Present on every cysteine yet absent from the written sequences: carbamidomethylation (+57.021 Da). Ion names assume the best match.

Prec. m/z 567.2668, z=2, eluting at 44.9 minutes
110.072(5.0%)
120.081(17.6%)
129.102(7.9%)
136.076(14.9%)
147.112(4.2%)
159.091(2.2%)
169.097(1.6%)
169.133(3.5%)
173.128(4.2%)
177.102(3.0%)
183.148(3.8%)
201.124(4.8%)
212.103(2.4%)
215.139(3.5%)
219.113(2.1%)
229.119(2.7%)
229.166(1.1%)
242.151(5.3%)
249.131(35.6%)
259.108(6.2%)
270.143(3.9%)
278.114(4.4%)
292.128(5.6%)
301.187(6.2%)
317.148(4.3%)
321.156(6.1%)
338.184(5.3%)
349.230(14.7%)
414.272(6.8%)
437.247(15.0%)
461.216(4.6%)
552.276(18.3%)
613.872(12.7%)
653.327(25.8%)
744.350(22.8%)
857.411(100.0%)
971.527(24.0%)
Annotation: {"F immonium": 120.081, "Y immonium": 136.076, "b2-H2O": 259.108, "y2-NH3": 321.156, "y2": 338.184, "y3": 437.247, "y4": 552.276, "y5": 653.327, "y7": 857.411}
Top candidate: EFGFTDVYR (99%)
Modifications: none | Monoisotopic mass: 1132.5189 Da | Backbone bonds with an ion: 5 of 8 | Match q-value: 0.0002 | Protein's organism: Chlamydomonas reinhardtii | Observed mass: 1132.519 Da

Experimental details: The sample is from Chlamydomonas reinhardtii. Sample conditions: material: cells, membrane-enriched pellet; treatment: control (UV-B blocked); time: 16 h; medium: High Salt Medium. Digestion protease: trypsin. MS instrument: Q Exactive HF.